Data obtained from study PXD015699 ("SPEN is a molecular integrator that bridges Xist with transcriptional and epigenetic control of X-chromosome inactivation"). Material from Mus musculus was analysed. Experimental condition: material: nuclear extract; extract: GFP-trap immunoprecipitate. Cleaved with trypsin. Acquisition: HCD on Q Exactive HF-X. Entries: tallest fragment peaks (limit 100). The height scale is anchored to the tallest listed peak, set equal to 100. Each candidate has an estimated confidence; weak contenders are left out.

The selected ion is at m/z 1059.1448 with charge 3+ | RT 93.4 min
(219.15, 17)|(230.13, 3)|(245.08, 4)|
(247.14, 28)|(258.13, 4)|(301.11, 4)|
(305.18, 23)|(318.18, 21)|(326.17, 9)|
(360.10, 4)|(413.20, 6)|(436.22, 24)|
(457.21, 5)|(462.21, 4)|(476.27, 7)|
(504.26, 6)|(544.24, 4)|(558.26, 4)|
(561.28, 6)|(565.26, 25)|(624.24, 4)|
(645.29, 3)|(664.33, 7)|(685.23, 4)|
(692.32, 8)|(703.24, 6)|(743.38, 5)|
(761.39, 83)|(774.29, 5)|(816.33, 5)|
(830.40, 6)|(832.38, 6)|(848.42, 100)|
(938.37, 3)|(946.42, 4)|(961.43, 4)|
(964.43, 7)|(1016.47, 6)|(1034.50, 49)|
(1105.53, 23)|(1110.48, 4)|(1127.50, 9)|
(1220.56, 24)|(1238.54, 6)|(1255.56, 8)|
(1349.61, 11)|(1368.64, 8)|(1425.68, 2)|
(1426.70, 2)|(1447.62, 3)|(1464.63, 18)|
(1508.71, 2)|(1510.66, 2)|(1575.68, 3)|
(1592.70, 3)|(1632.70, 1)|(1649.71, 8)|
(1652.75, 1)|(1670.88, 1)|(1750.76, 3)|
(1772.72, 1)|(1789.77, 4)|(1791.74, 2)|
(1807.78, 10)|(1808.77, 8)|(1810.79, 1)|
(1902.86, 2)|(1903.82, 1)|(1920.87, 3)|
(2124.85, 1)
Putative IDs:
- VFAWGMGTNYQLGTGQDEDAWSPVEMTGK (99%)
Modified residues: none | Chemical formula: C140H203N35O46S2 | Monoisotopic mass: 3174.4063 Da | Precursor error: +2.0 ppm | Bonds covered: 23 of 28 | Taxon: Mus musculus | Precursor neutral mass: 3174.413 Da | Stretches of unproven order: V1-F2, G7-N9, T27-K29
Annotated peaks:
a2: 219.15
internal AW-CO: 230.13
internal DE: 245.08
b2: 247.14
internal AW: 258.13
internal GQD: 301.11
y3: 305.18
b3: 318.18
internal PVE: 326.17
internal DED: 360.10
internal SPVE: 413.20
y4: 436.22
internal PVEM: 457.21
internal FAWG: 462.21
a4: 476.27
b4: 504.26
internal PVEMT: 558.26
b5: 561.28
y5: 565.26
y6: 664.33
b6: 692.32
y7-H2O: 743.38
y7: 761.39
y8-H2O: 830.40
b8-H2O: 832.38
y8: 848.42
b9-H2O: 946.42
b9: 964.43
y9: 1034.50
y10: 1105.53
b10-NH3: 1110.48
b10: 1127.50
y11: 1220.56
b11-NH3: 1238.54
b11: 1255.56
y12: 1349.61
b12: 1368.64
y13: 1464.63
b14-H2O: 1508.71
y14: 1592.70
y15-NH3: 1632.70
y15: 1649.71
y16: 1750.76
y17-H2O: 1789.77
y17: 1807.78
y18-H2O: 1902.86
y18: 1920.87